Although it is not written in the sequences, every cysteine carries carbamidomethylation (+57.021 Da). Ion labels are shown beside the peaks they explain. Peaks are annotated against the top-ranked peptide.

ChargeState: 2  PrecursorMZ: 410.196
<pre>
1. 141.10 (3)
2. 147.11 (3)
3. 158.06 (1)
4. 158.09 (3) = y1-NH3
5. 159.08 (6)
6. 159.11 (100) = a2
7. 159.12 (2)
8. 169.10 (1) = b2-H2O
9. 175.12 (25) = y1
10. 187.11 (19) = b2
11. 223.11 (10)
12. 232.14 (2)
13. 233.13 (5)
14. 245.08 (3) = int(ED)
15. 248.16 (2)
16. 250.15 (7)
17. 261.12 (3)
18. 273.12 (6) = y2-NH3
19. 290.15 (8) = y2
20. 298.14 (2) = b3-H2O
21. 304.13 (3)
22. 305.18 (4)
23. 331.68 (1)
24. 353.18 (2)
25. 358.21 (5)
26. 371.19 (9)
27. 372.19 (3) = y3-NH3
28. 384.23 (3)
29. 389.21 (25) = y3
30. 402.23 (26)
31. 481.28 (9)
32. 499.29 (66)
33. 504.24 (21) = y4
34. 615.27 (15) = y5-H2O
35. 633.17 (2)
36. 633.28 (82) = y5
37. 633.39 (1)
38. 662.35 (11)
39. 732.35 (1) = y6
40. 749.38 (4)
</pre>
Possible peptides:
1) SVEDVDR, 0.99
Calculated mass: 818.3770 Da
Source protein: Uncharacterized protein (B9G79_16645, A0A1Z3NC78)
Measured neutral mass: 818.377 Da
Residues the ladder does not order: none

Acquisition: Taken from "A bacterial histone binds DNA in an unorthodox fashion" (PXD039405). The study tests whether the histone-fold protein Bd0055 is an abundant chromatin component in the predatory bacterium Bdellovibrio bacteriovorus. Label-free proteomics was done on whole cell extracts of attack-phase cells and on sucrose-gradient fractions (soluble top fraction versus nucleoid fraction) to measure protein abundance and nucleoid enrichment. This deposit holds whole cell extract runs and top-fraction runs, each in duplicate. Experimental condition: organism: Bdellovibrio bacteriovorus; material: cells; extract: whole cell extract; method: Q Exactive, HCD, 120 min gradient. The digesting enzyme was trypsin. Fragmentation = HCD.